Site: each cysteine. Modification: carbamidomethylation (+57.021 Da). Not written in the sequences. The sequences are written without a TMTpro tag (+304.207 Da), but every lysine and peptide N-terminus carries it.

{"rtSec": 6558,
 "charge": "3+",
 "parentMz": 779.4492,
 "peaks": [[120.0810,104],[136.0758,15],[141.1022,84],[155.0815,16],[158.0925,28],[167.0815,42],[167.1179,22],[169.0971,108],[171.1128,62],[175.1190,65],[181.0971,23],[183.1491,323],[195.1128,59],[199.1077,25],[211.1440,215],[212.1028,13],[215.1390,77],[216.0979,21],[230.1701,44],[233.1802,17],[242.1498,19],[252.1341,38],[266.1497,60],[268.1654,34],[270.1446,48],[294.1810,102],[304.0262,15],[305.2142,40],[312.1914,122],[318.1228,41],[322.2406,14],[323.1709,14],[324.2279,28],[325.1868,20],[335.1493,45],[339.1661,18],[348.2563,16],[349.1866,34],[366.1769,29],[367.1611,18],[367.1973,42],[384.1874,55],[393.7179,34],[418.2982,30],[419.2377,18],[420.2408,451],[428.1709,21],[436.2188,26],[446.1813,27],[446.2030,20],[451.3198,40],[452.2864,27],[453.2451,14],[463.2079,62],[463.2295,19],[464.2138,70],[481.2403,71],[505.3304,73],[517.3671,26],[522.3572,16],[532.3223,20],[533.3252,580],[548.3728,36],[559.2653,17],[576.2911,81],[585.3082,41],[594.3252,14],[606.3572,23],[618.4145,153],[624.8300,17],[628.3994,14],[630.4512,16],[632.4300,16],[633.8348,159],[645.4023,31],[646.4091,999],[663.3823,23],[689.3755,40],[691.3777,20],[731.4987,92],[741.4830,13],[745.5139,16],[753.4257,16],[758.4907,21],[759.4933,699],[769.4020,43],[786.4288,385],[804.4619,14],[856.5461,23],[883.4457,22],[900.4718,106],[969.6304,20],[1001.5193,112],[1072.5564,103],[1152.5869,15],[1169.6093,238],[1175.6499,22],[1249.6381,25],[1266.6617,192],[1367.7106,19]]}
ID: DLLLPITPPATNPLLQCR [99%]
Modifications: only the fixed ones
Elemental formula: C99[13C]7H179N25[15N]2O29S
Calculated monoisotopic mass: 2335.3258 Da
Backbone bonds with an ion: 17 of 17
From protein: RCG20363, isoform CRA_a (Mtarc1, A6JGP5)
Taxon: Rattus norvegicus
Neutral mass: 2335.326 Da
Order not shown by the fragments: none
Assignments: 175.1190 -> y1 | 335.1493 -> y2 | 463.2079 -> y3 | 576.2911 -> y4 | 689.3755 -> y5 | 786.4288 -> y6 | 393.7179 -> y6++ | 900.4718 -> y7 | 1001.5193 -> y8 | 1072.5564 -> y9 | 1169.6093 -> y10 | 585.3082 -> y10++ | 1266.6617 -> y11 | 633.8348 -> y11++ | 1367.7106 -> y12 | 420.2408 -> b1 | 533.3252 -> b2 | 646.4091 -> b3 | 759.4933 -> b4 | 856.5461 -> b5 | 969.6304 -> b6 | 158.0925 -> y1-NH3 | 318.1228 -> y2-NH3 | 446.1813 -> y3-NH3 | 559.2653 -> y4-NH3 | 769.4020 -> y6-NH3 | 883.4457 -> y7-NH3 | 1152.5869 -> y10-NH3 | 1249.6381 -> y11-NH3 | 624.8300 -> y11-H2O++ | 628.3994 -> b3-H2O | 741.4830 -> b4-H2O | 505.3304 -> a2 | 618.4145 -> a3 | 731.4987 -> a4 | 141.1022 -> PA-CO internal | 167.1179 -> PP-CO internal | 169.0971 -> PA internal | 171.1128 -> TP-CO internal | 181.0971 -> TP-H2O internal | 183.1491 -> LP-CO internal | 195.1128 -> PP internal | 199.1077 -> TP internal | 211.1440 -> LP internal | 212.1028 -> NP internal | 215.1390 -> IT internal | 216.0979 -> TN internal | 242.1498 -> LQ internal | 252.1341 -> PAT-H2O internal | 266.1497 -> PPA internal | 270.1446 -> PAT internal | 294.1810 -> PIT-H2O internal | 312.1914 -> PIT internal | 324.2279 -> LLP internal | 325.1868 -> NPL internal | 367.1973 -> TPPA internal | 384.1874 -> PATN internal | 452.2864 -> PLLQ internal | 481.2403 -> PPATN internal | 594.3252 -> PATNPL internal | 305.2142 -> intact tag

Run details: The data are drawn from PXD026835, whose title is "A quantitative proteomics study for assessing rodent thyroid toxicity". Derived from Rattus norvegicus. Recorded for this sample: strain: Wistar (RjHan:WI), male; material: liver; fraction: 1. The digesting enzyme was trypsin. The instrument was Q Exactive HF, and the fragmentation method was HCD.